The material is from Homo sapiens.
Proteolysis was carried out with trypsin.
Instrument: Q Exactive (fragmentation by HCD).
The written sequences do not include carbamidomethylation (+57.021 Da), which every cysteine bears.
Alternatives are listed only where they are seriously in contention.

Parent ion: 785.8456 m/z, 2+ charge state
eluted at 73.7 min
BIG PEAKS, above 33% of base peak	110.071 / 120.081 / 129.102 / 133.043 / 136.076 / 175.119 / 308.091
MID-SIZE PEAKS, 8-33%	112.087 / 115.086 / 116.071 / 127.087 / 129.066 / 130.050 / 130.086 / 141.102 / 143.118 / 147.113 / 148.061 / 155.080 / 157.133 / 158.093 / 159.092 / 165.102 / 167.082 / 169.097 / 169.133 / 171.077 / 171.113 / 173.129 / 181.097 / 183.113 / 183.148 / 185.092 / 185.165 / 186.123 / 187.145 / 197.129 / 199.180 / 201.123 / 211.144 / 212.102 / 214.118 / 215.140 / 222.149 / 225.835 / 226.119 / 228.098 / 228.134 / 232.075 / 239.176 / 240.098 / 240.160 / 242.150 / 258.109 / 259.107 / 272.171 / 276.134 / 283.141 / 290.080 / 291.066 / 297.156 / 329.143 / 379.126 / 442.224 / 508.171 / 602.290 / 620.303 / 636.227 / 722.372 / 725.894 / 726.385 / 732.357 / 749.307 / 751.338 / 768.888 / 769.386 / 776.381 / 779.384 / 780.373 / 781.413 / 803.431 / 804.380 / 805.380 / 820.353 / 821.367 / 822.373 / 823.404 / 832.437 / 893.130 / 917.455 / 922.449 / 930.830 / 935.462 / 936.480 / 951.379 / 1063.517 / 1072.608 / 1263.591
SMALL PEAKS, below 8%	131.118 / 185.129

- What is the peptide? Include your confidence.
  1) FQSSAVMALQEACE [99%]

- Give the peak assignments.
  120.081 is imm. F | 308.091 is y2 | 133.043 is imm. C(cam) | 636.227 is y5 | 276.134 is b2 | 749.307 is y6 | 290.080 is y2-H2O | 820.353 is y7 | 822.373 is b8 | 951.379 is y8 | 935.462 is b9 | 620.303 is b6 | 379.126 is y3 | 751.338 is b7 | 1063.517 is b10 | 602.290 is b6-H2O | 148.061 is y1 | 130.050 is y1-H2O | 1263.591 is b12 | 508.171 is y4 | 917.455 is b9-H2O | 329.143 is internal QEA | 442.224 is internal ALQE | 804.380 is b8-H2O | 259.107 is b2-NH3

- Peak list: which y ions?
  y1, y2, y3, y4, y5, y6, y7 and y8.

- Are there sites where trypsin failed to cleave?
  No.